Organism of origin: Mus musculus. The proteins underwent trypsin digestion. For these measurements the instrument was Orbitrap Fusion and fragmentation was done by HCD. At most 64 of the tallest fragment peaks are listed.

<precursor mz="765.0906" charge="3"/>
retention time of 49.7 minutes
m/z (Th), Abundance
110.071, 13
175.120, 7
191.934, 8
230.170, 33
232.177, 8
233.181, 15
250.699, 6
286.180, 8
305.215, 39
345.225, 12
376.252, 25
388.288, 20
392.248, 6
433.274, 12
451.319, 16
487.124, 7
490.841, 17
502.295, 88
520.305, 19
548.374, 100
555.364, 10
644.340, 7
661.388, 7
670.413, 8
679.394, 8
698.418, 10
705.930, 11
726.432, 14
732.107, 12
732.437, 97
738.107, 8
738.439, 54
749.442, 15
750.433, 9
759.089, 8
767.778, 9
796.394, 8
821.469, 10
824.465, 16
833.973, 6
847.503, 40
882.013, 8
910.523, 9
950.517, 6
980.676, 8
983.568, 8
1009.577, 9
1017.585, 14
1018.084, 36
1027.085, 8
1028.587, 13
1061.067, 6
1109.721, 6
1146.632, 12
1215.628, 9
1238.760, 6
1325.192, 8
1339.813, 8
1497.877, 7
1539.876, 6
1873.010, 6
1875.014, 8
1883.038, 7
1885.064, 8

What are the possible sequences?
(tmtpro)-AGS(ph)PVSATEEK(tmtpro)PK(tmtpro) - 99%

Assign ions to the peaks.
548.37	y2
732.44	prec-H3PO4+++
502.30	b3-H3PO4
847.50	y10++
305.22	cleaved tag
376.25	b1
490.84	y3++
451.32	y1
824.47	b11-H3PO4++
749.44	y8++
433.27	b2
705.93	y7++
555.36	y4++
698.42	b5-H3PO4
1215.63	b10-H3PO4
910.52	y12-H3PO4++
882.01	y11-H3PO4++
796.39	b5
670.41	y6++
980.68	y3
1339.81	y6
759.09	prec-H2O+++
1497.88	y8
1238.76	y5
950.52	y12-H2O++
1109.72	y4

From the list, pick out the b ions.
b1, b2 and b5.

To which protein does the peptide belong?
Zinc finger protein ZFPM1 (Zfpm1, O35615), residues 284 to 296.